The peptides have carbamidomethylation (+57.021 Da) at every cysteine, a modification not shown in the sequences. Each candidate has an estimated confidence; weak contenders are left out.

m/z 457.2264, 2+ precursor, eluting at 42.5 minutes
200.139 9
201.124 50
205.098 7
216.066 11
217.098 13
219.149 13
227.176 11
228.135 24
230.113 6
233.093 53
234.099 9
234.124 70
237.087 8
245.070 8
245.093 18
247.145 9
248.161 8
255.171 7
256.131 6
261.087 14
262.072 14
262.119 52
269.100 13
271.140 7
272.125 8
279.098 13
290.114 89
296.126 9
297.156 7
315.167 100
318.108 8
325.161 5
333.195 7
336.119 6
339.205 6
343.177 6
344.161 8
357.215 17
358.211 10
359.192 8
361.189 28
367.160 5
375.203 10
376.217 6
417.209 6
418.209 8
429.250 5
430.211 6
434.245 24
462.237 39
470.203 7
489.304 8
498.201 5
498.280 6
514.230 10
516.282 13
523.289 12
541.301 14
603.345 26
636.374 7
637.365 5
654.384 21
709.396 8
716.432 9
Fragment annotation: 315.167 [b_3+], 201.124 [b_2+], 462.237 [b_4+], 361.189 [internal NFV], 279.098 [y_2-NH3+], 375.203 [internal INF], 296.126 [y_2+], 418.209 [internal NFVG], 271.140 [internal VGN], 297.156 [b_3-H2O+], 336.119 [y_3-NH3+]
Top candidate: SINFVGNY
Posterior probability: 90%
Elemental formula: C42H60N10O13
Bond coverage: 4 of 7
Protein match: Arylphorin (LOC113516268, Q24995)
Protein positions: 364-371
Species: Galleria mellonella
Observed mass: 912.438 Da
Termini: one end was not made by the enzyme
Residues the ladder does not order: S1-I2, V5-G6, N7-Y8

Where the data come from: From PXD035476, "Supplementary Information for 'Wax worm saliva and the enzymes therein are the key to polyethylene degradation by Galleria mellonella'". Material from Galleria mellonella was analysed. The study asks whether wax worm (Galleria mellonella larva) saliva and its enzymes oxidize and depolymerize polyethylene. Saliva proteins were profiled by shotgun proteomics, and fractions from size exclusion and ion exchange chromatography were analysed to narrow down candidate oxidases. Sample details: material: saliva; time: larva; medium: beeswax. Digestion: trypsin. Mass spectrometer used: Q Exactive HF.